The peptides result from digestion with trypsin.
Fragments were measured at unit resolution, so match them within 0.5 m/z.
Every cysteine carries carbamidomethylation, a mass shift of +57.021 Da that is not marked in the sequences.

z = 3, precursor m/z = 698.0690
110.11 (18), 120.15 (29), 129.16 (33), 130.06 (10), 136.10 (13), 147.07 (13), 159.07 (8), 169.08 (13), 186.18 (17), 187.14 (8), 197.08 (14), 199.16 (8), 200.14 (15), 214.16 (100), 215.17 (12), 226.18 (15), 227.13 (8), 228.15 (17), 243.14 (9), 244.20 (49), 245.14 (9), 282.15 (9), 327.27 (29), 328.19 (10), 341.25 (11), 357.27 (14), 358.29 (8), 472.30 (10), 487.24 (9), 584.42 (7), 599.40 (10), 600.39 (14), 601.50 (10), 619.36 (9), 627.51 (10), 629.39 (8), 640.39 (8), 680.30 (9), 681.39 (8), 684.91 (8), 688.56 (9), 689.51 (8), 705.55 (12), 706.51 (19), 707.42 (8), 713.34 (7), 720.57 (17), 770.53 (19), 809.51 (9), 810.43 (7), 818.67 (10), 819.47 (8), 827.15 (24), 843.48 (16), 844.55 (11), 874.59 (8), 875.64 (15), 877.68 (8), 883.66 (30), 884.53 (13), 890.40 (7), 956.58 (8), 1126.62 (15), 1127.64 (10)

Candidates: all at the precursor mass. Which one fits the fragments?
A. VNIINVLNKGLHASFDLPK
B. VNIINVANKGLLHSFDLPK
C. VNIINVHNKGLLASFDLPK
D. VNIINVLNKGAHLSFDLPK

The answer is VNIINVANKGLLHSFDLPK, option B.

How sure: confident
Fragment matches: [(147.07, "y(1)"), (244.20, "y(2)"), (357.27, "y(3)"), (472.30, "y(4)"), (619.36, "y(5)"), (843.48, "y(7)"), (956.58, "y(8)"), (1126.62, "y(10)"), (720.57, "y(13)^2+"), (827.15, "y(15)^2+"), (883.66, "y(16)^2+"), (214.16, "b(2)"), (327.27, "b(3)"), (129.16, "y(1)-H2O"), (226.18, "y(2)-H2O"), (197.08, "b(2)-NH3"), (186.18, "a(2)"), (706.51, "y(6) or b(7)-H2O"), (110.11, "H immonium"), (120.15, "F immonium"), (844.55, "y(7) iso1"), (1127.64, "y(10) iso1")]